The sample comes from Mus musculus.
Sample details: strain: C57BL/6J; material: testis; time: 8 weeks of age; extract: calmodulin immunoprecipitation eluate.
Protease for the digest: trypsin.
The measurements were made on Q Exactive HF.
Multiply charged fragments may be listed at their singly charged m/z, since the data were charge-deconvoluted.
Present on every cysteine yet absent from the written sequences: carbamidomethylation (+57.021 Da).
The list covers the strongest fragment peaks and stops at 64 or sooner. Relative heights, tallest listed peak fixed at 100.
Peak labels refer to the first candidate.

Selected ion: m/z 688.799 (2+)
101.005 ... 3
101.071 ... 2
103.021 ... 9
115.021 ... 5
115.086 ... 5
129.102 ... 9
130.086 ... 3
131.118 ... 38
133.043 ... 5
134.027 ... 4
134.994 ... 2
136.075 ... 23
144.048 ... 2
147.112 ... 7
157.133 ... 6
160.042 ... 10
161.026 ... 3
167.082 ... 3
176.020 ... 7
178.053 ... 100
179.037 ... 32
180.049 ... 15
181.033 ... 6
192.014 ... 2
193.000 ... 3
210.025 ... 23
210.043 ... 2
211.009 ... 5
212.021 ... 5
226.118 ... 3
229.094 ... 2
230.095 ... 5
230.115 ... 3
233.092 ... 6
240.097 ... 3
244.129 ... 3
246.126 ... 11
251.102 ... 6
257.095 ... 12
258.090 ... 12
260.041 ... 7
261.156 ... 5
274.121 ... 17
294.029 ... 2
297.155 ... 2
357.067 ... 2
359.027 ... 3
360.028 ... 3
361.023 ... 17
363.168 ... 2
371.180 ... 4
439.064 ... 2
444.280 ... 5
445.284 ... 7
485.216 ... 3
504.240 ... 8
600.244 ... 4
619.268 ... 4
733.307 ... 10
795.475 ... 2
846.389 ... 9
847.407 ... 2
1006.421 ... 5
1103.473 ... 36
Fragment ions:
y1-H2O 129.102
y1-NH3 130.086
C(cam) immonium 133.043
y1 147.112
y2-NH3 244.129
a2 246.126
y2 261.156
b2 274.121
b3 371.180
internal PCLN 485.216
y5 504.240
internal PCLND 600.244
y6 619.268
y7 733.307
y8 846.389
y9 1006.421
y10 1103.473
Likeliest peptide: LCPCLNDGGENK (high, 99%)
Mods: only the fixed ones
Monoisotopic mass: 1375.5860 Da
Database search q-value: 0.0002
Organism: Mus musculus
Neutral mass: 1375.583 Da
Specificity: one end was not made by the enzyme
Order not fixed by the main ion series: L1-C2, G8-E10